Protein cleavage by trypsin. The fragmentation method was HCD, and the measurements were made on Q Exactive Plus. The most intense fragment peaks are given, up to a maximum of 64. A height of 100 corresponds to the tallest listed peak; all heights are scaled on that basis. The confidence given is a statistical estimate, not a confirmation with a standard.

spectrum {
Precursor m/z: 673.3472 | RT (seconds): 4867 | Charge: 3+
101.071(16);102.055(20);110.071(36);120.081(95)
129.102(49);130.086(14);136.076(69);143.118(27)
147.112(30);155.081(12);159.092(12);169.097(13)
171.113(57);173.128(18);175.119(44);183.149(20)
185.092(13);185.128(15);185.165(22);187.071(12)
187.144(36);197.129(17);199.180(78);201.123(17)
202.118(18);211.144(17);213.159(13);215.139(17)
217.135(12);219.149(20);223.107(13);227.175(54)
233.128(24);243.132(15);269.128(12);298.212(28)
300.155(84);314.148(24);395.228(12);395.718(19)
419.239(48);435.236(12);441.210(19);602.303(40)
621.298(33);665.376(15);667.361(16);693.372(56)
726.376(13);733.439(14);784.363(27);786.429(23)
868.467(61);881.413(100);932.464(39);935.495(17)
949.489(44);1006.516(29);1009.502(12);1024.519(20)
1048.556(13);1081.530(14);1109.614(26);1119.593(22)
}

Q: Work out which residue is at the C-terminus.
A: The residue is arginine (R).

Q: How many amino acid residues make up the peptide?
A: The peptide has 16 residues.

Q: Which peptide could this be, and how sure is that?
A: YRPLYPFSLPYSDFPR
Chance of being right: 99%

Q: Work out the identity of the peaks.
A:
120.081	Imm-F
136.076	Imm-Y
175.119	y1
395.718	b6²⁺
419.239	y3
441.210	y7²⁺
621.298	y5
665.376	a5
693.372	b5
784.363	y6
881.413	y7
1006.516	b8-H2O
1024.519	b8
1081.530	y9
1119.593	b9-H2O

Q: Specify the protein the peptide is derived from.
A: Large ribosomal subunit protein uL4m (MRPL4, Q9BYD3), residues 280 to 295.

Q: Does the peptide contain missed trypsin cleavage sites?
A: None.

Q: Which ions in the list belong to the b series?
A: b5, b6 and b8.

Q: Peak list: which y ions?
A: y1, y3, y5, y6, y7 and y9.